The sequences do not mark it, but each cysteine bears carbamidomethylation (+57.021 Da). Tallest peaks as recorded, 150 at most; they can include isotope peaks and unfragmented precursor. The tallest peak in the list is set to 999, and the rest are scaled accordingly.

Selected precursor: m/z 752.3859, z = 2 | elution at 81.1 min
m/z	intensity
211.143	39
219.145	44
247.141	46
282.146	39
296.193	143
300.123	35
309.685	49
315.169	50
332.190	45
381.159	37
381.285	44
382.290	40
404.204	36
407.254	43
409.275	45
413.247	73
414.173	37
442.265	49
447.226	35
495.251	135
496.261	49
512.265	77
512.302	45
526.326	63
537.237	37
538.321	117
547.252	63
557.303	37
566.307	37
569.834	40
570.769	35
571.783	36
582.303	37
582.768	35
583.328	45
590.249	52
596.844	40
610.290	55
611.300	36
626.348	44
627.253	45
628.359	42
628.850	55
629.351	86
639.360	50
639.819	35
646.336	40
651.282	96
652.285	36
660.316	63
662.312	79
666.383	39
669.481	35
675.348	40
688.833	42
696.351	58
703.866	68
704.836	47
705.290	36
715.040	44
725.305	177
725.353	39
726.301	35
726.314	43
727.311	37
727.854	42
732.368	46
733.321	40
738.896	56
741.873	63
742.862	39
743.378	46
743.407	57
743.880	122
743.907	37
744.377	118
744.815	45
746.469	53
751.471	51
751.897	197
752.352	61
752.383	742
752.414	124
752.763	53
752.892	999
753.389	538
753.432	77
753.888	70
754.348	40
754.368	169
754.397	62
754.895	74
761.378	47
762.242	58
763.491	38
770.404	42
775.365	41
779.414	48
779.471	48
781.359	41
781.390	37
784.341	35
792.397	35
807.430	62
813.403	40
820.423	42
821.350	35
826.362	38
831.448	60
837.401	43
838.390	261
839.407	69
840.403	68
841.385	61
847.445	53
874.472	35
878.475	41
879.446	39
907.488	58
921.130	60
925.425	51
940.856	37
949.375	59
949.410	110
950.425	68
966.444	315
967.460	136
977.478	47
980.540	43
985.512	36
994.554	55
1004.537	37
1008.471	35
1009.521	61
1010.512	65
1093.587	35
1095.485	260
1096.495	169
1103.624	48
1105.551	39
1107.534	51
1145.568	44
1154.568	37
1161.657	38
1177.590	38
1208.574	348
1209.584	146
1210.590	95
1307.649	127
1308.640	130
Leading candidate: PVVLEQLDDYNAK (near certain, 99%)
Elemental formula: C67H106N16O23
Calculated mass: 1502.7617 Da
Mass error: -2.9 ppm
Intensity explained: 49%
Bonds covered: 10 of 12
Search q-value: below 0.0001
Protein's organism: Homo sapiens
Neutral mass: 1502.757 Da
Cleavage: one end was not made by the enzyme
Residues whose order the peaks leave open: N11-K13
Assignments: 332.190 [y3]; 495.251 [y4]; 610.290 [y5]; 725.305 [y6]; 838.390 [y7]; 966.444 [y8]; 1095.485 [y9]; 1208.574 [y10]; 1307.649 [y11]; 703.866 [y12^2]; 296.193 [b3]; 409.275 [b4]; 538.321 [b5]; 666.383 [b6]; 779.471 [b7]; 1009.521 [b9]; 315.169 [y3-NH3]; 821.350 [y7-NH3]; 949.410 [y8-NH3]; 1154.568 [b10-H2O]; 381.285 [a4]; 751.471 [a7]; 743.378 [precursor-H2O^2]; 743.880 [precursor-NH3^2]; 752.383 [precursor^2]; 726.314 [y6 isotope]; 727.311 [y6 2nd isotope]; 744.377 [precursor-NH3^2 isotope]; 752.892 [precursor^2 isotope]; 753.389 [precursor^2 2nd isotope]; 753.888 [precursor^2 3rd isotope]; 1096.495 [y9 isotope]; 1209.584 [y10 isotope]; 1210.590 [y10 2nd isotope]

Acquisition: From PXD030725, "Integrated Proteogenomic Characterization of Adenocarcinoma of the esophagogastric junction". The biological source of the sample is Homo sapiens. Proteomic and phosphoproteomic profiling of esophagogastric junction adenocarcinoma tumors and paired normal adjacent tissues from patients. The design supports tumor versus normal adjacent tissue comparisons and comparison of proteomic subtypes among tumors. Experimental condition: material: esophagogastric junction tissue. The proteins had been digested by trypsin. Analysis was carried out on autoflex.